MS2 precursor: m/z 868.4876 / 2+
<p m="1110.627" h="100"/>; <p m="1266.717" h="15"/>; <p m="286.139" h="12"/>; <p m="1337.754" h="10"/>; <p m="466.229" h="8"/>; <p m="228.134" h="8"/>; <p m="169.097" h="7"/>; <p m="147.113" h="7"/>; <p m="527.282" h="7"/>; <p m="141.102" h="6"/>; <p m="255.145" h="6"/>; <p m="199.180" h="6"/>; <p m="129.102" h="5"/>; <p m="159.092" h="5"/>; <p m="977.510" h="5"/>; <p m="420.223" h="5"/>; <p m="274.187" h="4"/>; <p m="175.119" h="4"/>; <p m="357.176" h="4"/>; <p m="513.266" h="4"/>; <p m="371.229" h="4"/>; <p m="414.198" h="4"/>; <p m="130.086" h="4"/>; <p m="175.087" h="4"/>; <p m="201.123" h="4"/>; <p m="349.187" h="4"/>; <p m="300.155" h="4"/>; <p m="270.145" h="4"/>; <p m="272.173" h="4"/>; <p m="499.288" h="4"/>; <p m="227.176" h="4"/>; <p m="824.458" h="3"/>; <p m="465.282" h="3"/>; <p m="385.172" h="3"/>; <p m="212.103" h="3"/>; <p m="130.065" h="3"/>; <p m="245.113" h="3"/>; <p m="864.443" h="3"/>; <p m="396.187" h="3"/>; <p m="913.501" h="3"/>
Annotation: 175.119 is y1 | 274.187 is y2 | 1110.627 is y10 | 1266.717 is y12 | 1337.754 is y13 | 286.139 is b3 | 527.282 is b6 | 499.288 is a6 | 141.102 is int(PA-CO) | 169.097 is int(PA) | 228.134 is int(IN) | 300.155 is int(ADI) | 357.176 is int(DIAG)
Rank 1: VADIAGVPAQINIAEVR
Est. probability: 90%
Other candidates: none close
Mods: none
Molecular formula: C76H130N22O24
Theoretical neutral mass: 1734.9628 Da
Precursor error: -1.3 ppm
Explained intensity: 62%
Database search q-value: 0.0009
Neutral mass: 1734.961 Da

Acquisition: Proteins were proteolysed with trypsin. Which instrument and fragmentation? Q Exactive HF and HCD.